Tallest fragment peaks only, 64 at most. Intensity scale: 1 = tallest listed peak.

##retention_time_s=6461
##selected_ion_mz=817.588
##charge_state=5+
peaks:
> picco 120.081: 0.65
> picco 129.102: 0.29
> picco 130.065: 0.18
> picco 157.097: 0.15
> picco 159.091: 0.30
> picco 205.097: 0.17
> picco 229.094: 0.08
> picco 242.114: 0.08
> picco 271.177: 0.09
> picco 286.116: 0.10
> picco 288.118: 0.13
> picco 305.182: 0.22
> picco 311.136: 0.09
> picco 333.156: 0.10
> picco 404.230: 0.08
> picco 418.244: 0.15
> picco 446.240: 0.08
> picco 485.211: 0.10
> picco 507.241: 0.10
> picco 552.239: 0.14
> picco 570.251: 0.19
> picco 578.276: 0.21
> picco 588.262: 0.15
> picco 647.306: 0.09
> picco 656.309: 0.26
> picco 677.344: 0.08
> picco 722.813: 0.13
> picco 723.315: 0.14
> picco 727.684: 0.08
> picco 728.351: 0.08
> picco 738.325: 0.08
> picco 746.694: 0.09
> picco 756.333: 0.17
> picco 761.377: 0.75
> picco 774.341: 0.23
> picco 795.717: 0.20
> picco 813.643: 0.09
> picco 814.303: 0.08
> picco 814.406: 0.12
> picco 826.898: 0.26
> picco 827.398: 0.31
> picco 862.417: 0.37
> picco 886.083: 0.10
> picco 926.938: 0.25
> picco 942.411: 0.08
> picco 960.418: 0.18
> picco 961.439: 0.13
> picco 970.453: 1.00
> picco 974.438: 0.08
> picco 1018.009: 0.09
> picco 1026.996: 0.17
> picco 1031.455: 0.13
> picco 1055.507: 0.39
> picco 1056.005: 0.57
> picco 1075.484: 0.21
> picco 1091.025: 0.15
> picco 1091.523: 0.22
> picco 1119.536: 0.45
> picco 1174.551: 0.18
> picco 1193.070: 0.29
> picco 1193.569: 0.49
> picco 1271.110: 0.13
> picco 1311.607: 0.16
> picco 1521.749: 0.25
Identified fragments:
- 305.182: y3+
- 507.241: y5+
- 578.276: y6+
- 677.344: y7+
- 814.406: y8+
- 974.438: y9+
- 1075.484: y10+
- 1174.551: y11+
- 1311.607: y12+
- 656.309: y12++
- 1521.749: y14+
- 761.377: y14++
- 826.898: y15++
- 862.417: y16++
- 926.938: y17++
- 970.453: y18++
- 647.306: y18+++
- 1026.996: y19++
- 1055.507: y20++
- 1091.025: y21++
- 727.684: y21+++
- 1119.536: y22++
- 746.694: y22+++
- 1193.070: y23++
- 795.717: y23+++
- 1271.110: y25++
- 242.114: b3+
- 588.262: b7+
- 774.341: b8+
- 960.418: b9+
- 1031.455: b10+
- 129.102: y1-H2O+
- 311.136: b4-H2O+
- 570.251: b7-H2O+
- 756.333: b8-H2O+
- 942.411: b9-H2O+
- 157.097: internal GV
- 205.097: internal FG
- 229.094: internal NN
- 286.116: internal NNG
- 288.118: internal SEA
- 333.156: internal FGAG
- 120.081: F immonium
- 159.091: W immonium
- 827.398: y15++ 13C
- 1056.005: y20++ 13C
- 1091.523: y21++ 13C
- 1193.569: y23++ 13C
Match: SGPSSTAWWAQNNGVGVFGAGLSEAMPLHVTC(cam)HVASDGTK
P(correct): 99%
Modified residues: carbamidomethylation on C32 | Formula: C177H267N51O57S2 | Bond coverage: 25 of 39 | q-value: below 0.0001 | Species: Trichoplusia ni | Observed mass: 4082.904 Da | Residues whose order the peaks leave open: S1-P3, S4-A7, Q11-V15, G16-V17, P27-L28, S36-D37, G38-K40

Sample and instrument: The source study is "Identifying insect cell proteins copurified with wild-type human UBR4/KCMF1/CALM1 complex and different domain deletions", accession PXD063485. Species sampled: Trichoplusia ni. Conditions of this sample: strain: High Five cells; material: purified recombinant human UBR4/KCMF1/CALM1 complex with copurified insect proteins; extract: HisTrap affinity and size-exclusion purification. The protein sample was treated with trypsin for digestion. Fragmentation: HCD; instrument: Orbitrap Exploris 480.